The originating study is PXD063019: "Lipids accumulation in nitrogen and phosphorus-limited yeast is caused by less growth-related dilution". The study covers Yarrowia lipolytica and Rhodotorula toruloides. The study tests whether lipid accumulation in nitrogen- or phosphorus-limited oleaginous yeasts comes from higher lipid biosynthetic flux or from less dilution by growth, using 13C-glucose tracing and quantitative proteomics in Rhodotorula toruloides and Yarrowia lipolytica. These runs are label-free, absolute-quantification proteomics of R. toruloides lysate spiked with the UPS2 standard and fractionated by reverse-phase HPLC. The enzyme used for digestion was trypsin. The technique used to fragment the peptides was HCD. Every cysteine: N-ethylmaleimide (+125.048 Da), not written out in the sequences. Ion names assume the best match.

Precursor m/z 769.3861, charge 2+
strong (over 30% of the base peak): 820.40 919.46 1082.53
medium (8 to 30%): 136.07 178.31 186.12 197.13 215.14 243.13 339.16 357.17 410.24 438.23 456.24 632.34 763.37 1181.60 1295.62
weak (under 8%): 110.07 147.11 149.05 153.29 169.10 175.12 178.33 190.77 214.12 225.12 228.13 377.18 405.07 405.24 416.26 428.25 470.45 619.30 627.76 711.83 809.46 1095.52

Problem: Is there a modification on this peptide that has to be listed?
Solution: No, nothing to report.

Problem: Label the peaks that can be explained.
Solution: immonium Y = 136.07 | y1 = 175.12 | int NV-CO = 186.12 | int NV = 214.12 | a2 = 215.14 | b2-H2O = 225.12 | int IN = 228.13 | b2 = 243.13 | b3-H2O = 339.16 | b3 = 357.17 | int NVY = 377.18 | y3 = 416.26 | a4 = 428.25 | b4-H2O = 438.23 | b4 = 456.24 | b5 = 619.30 | y5 = 632.34 | y6 = 763.37 | y7 = 820.40 | y8 = 919.46 | y9 = 1082.53 | y10 = 1181.60 | y11 = 1295.62

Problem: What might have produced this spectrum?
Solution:
- EINVYVGMTDLQR	0.99

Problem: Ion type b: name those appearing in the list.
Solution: b2, b3, b4 and b5.

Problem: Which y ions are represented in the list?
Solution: y1, y3, y5, y6, y7, y8, y9, y10 and y11.

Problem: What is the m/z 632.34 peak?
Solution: For m/z 632.34, the assignment is y5: the last 5 residues (TDLQR), charge 1+.

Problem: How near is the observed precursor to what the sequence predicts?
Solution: Theory gives m/z 769.3876; the error is then -1.9 ppm.